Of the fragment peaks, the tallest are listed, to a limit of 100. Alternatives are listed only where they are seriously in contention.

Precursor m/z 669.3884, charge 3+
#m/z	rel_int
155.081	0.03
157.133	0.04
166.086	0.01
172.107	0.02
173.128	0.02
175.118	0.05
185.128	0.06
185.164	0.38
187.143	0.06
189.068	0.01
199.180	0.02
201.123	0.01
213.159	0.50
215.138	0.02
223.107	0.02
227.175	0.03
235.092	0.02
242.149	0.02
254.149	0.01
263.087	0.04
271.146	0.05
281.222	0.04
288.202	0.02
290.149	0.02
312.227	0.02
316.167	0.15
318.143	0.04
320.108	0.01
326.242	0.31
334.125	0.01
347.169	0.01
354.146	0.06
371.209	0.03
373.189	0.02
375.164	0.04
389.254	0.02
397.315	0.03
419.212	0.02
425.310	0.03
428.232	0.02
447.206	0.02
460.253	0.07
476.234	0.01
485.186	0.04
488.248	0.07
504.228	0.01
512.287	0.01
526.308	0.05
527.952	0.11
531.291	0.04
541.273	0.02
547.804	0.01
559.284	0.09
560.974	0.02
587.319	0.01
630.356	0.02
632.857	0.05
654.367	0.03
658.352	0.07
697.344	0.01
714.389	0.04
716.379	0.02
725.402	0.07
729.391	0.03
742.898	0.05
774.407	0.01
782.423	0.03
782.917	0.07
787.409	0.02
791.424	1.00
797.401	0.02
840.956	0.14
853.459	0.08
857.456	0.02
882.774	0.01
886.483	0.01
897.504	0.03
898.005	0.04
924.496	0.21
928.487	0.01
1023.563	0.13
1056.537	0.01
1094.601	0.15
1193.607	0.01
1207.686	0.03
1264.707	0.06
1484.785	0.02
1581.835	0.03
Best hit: VIIVPGYGLAVAQAQHTLR (99%)
Formula: C92H152N26O24; Calculated monoisotopic mass: 2005.1473 Da; Precursor error: -1.9 ppm; Bonds covered: 16 of 18; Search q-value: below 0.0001; Neutral mass: 2005.143 Da
Peaks accounted for: 791.424: y15^2 | 213.159: b2 | 185.164: a2 | 326.242: b3 | 924.496: y8 | 1094.601: y10 | 840.956: y16^2 | 1023.563: y9 | 559.284: int. PGYGLA | 853.459: y7 | 488.248: int. PGYGL | 725.402: y6 | 782.917: y15-NH3^2 | 187.143: int. TL-CO | 185.128: int. LA | 1264.707: y12 | 742.898: y14^2 | 526.308: y4 | 632.857: y12^2 | 175.118: y1 | 375.164: int. PGYG | 714.389: y13^2 | 318.143: int. PGY | 898.005: y17^2 iso1 | 157.133: int. LA-CO | 155.081: int. PG | 654.367: y5 | 782.423: y15-H2O^2 | 425.310: b4 | 1207.686: y11 | 897.504: y17^2 | 397.315: a4 | 1581.835: y15 | 227.175: int. II | 288.202: y2 | 560.974: y16^3 | 1484.785: y14 | 215.138: int. TL | 199.180: int. II-CO | 242.149: int. GLA | 547.804: y10^2 | 512.287: y9^2 | 254.149: int. VPG

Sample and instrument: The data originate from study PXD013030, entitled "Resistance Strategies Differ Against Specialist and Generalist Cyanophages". Sample details: organism: Synechococcus; treatment: cyanophage infection. Digest: trypsin. The instrument was Q Exactive, and the fragmentation method was HCD.